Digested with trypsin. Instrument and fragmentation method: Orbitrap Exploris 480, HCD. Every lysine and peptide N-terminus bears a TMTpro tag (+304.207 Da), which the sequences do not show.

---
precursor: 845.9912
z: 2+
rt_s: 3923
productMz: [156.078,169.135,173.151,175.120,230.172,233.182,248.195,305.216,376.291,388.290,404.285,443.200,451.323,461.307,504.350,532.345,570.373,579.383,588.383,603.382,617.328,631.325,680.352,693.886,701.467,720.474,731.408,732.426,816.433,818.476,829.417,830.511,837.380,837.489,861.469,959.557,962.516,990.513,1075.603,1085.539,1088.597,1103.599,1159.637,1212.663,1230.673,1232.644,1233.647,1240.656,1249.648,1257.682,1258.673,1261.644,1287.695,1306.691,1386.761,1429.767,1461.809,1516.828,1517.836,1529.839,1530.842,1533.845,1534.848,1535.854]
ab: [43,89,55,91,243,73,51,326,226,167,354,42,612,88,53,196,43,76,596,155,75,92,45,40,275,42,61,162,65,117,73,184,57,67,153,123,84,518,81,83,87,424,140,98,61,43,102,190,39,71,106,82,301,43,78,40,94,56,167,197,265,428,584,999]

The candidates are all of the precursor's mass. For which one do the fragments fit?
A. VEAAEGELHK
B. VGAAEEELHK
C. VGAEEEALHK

B fits best.

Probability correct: 99%
Ions assigned: 305.216 [whole tag]; 376.291 [a1]; 404.285 [b1]; 451.323 [y1]; 461.307 [b2]; 504.350 [a3]; 532.345 [b3]; 570.373 [y2-H2O]; 588.383 [y2]; 603.382 [b4]; 701.467 [y3]; 732.426 [b5]; 830.511 [y4]; 861.469 [b6]; 959.557 [y5]; 962.516 [a7]; 990.513 [b7]; 1075.603 [a8]; 1088.597 [y6]; 1103.599 [b8]; 1159.637 [y7]; 1212.663 [y8-H2O]; 1230.673 [y8]; 1240.656 [b9]; 1287.695 [y9]